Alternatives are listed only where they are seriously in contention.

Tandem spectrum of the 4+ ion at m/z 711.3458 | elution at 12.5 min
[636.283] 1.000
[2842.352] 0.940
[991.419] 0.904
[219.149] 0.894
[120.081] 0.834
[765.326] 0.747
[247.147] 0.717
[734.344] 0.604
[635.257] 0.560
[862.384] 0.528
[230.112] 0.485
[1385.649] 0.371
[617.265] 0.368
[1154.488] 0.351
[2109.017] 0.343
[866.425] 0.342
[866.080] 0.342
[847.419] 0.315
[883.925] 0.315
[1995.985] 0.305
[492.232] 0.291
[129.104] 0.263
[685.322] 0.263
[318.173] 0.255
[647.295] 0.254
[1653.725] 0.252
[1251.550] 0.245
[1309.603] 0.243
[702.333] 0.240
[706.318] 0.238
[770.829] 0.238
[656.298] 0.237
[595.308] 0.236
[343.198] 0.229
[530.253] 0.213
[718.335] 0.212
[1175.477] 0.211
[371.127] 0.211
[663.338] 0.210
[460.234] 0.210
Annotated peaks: 765.326 y4; 991.419 y6; 1154.488 y7; 706.318 y9++; 770.829 y10++; 1653.725 y11; 883.925 y12++; 2109.017 y15; 866.080 y20+++; 247.147 b2; 635.257 b6; 734.344 b7; 847.419 b8; 129.104 y1-H2O; 617.265 b6-H2O; 219.149 a2; 2842.352 precursor; 230.112 internal TQ; 343.198 internal ITQ; 120.081 immonium F
Candidate: FVADSDVITQLLEEKYPEPC(gsh)LK (85%)
PTMs: glutathionylation on C20 | Monoisotopic mass: 2841.3452 Da | Error: +3.1 ppm | Intensity explained: 62% | Bonds covered: 11 of 21

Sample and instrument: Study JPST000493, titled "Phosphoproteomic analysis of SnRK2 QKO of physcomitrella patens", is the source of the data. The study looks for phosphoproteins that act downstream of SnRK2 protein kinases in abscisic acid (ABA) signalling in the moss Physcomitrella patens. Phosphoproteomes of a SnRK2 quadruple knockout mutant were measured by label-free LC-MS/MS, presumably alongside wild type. The sample: organism: Physcomitrella patens. Digestion of the proteins employed trypsin. The data come from TripleTOF 5600.